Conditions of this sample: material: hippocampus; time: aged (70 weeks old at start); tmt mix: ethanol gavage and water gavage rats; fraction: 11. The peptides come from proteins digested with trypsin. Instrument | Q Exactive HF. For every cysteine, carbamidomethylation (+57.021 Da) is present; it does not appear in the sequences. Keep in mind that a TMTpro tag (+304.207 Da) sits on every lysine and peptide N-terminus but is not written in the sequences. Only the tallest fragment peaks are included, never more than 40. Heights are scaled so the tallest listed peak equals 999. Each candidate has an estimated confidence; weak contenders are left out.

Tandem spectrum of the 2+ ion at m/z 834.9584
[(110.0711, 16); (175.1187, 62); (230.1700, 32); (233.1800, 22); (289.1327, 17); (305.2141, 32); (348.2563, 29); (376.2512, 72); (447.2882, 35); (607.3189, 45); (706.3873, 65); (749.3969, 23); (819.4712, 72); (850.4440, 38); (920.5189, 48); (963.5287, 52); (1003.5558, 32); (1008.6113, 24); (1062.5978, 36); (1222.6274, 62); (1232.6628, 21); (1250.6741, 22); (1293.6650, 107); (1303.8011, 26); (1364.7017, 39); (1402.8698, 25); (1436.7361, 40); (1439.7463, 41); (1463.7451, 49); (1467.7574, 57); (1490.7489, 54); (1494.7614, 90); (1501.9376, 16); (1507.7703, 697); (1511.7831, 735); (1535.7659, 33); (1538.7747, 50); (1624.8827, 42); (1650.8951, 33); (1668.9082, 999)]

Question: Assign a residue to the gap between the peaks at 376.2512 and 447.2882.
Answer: Peak-to-peak difference 71.0370; matches alanine (A), residue mass 71.0371.

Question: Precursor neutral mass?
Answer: Mass (neutral) 1667.902 Da, computed as (m/z − 1.00728) × 2.

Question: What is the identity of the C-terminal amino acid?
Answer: That is arginine (R).

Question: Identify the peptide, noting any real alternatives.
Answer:
  AACVLTTQTLMR 99%

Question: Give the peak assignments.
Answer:
175.1187,y1
749.3969,y6
850.4440,y7
963.5287,y8
1062.5978,y9
1222.6274,y10
1293.6650,y11
376.2512,b1
447.2882,b2
607.3189,b3
706.3873,b4
819.4712,b5
920.5189,b6
1250.6741,b9
289.1327,y2-NH3
1003.5558,b7-H2O
1232.6628,b9-H2O
348.2563,a1
1668.9082,precursor
305.2141,tag ion

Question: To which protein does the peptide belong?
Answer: Disco-interacting protein 2 homolog B (Dip2b, A0ABK0M0J6), residues 1142 to 1153.

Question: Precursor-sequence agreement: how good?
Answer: That is an error of -0.1 ppm, since the calculated m/z is 834.9584.